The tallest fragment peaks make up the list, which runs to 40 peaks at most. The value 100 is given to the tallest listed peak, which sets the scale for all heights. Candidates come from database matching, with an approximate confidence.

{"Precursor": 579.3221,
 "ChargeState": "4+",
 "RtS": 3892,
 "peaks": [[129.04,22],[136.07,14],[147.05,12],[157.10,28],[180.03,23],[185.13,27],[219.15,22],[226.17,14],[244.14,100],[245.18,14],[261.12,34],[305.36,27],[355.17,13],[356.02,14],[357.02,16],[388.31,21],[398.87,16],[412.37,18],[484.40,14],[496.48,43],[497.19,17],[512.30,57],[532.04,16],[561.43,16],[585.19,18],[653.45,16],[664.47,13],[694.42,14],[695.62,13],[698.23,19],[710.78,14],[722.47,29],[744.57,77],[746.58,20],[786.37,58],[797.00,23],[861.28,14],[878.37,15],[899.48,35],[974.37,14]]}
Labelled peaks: 244.14 is y2, 512.30 is b4, 722.47 is b6, 305.36 is b5++, 797.00 is y15++, 129.04 is y1-H2O, 746.58 is y14++, 412.37 is b7++ or y11+++, 561.43 is y10++, 532.04 is b10-H2O++ or y15+++, 653.45 is y12++, 694.42 is a6, 710.78 is y13++, 226.17 is y2-H2O, 147.05 is y1
Putative IDs:
  LRELPLTADALTFAEVSKDPK (0.99)
Modified residues: none
Precursor mass error: +0.6 ppm
Matched intensity: 40%
Cleavages seen: 9 of 20
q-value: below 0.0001
Protein: Plakophilin-3 (Pkp3, Q9QY23)
Order taken from the database: L1-L4, A10-L11, T12-D19

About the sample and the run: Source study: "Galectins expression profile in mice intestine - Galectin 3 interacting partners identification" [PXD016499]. Material from Mus musculus was analysed. Conditions of this sample: strain: C57BL/6; material: jejunum enterocytes. The digest was prepared with trypsin. Ion dissociation was performed by HCD. Expect fragment mass errors of up to 0.5 m/z.